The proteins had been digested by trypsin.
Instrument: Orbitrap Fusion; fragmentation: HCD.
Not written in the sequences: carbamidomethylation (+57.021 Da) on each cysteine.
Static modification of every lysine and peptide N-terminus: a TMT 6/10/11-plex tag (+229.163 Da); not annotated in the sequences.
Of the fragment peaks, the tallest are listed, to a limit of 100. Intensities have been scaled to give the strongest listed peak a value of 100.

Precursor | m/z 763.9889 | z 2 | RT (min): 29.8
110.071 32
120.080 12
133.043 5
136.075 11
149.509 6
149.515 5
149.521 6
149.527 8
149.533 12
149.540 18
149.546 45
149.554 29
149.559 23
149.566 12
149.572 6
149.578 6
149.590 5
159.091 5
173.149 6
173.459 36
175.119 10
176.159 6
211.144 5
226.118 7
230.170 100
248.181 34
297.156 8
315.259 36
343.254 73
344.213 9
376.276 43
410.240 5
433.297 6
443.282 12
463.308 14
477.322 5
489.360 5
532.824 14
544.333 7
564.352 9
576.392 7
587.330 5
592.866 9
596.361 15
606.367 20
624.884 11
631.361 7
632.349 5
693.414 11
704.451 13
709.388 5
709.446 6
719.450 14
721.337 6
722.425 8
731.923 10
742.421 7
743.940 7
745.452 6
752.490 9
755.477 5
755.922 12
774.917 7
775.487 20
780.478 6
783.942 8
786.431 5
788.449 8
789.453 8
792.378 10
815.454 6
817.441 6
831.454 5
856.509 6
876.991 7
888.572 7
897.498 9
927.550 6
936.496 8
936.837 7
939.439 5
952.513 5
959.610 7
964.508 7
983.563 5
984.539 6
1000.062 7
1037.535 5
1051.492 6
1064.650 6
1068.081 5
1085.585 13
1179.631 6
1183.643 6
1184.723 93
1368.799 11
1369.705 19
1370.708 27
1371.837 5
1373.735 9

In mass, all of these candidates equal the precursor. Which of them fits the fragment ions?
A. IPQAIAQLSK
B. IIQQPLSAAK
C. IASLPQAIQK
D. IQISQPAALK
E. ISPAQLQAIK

A. b and y ions with a match: 12 for A, 4 for B, 4 for C, 5 for D and 5 for E.

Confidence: secure
Interpreted peaks:
230.17,whole tag
297.16,internal-PQA
315.26,a1
343.25,b1
376.28,y1
410.24,internal-PQAI
463.31,y2
544.33,y8^2
576.39,y3
592.87,y9^2
704.45,y4
752.49,b5
755.48,precursor-NH3^2
775.49,y5
888.57,y6
959.61,y7
1184.72,y9